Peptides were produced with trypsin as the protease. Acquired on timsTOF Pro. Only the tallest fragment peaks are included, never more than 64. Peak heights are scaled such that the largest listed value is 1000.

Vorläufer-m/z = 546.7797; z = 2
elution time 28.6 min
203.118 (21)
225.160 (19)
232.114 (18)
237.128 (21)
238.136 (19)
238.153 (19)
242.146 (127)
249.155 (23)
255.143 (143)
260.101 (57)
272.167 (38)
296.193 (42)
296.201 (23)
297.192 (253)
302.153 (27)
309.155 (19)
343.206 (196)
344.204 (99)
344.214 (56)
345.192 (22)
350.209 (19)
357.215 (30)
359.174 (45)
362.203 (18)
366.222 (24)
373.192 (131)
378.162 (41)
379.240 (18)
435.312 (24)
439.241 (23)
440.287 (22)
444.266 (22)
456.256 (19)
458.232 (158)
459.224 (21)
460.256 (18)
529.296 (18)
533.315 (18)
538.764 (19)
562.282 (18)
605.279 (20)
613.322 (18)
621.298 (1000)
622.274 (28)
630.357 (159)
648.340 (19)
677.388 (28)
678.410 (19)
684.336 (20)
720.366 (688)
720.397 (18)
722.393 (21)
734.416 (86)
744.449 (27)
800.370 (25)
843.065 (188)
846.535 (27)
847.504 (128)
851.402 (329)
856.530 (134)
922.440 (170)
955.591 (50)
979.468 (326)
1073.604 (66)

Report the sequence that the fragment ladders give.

Precursor m/z = 546.7797, charge = 2+, neutral mass = 1091.545 Da.

y series | from C-terminus | start H2O + H+ (19.018):
y2 272.167: +253.149 = a mass that would fit P + R
y3 343.206: +71.039 = A
y4 458.232: +115.026 = D
y5 621.298: +163.066 = Y
y6 720.366: +99.068 = V
y7 851.402: +131.036 = M
y8 922.440: +71.038 = A
y9 979.468: +57.028 = G
Intact peptide (MH+) less the final y ion: 113.08 = L/I

b ions read from the N-terminal end; the starting point is a proton (1.007):
b 242.146: +241.139 = a mass that would fit L/I + Q
b 373.192: +131.046 = M

What the steps support is LGAMVYDA<gap 253.149>; they leave the rest open. I and L are not distinguished.

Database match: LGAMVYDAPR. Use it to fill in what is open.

253.149 = PR (calculated 253.154)
Its calculated mass is 1091.543 Da, and the precursor gives 1091.545.

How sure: almost certain
Explained peaks: 621.298 is y5, 720.366 is y6, 851.402 is y7, 979.468 is y9, 343.206 is y3, 922.440 is y8, 458.232 is y4, 255.143 is y2-NH3, 373.192 is b4, 242.146 is b3, 359.174 is int(GAMV), 378.162 is int(VYD), 272.167 is y2, 302.153 is y5-H2O++, 345.192 is a4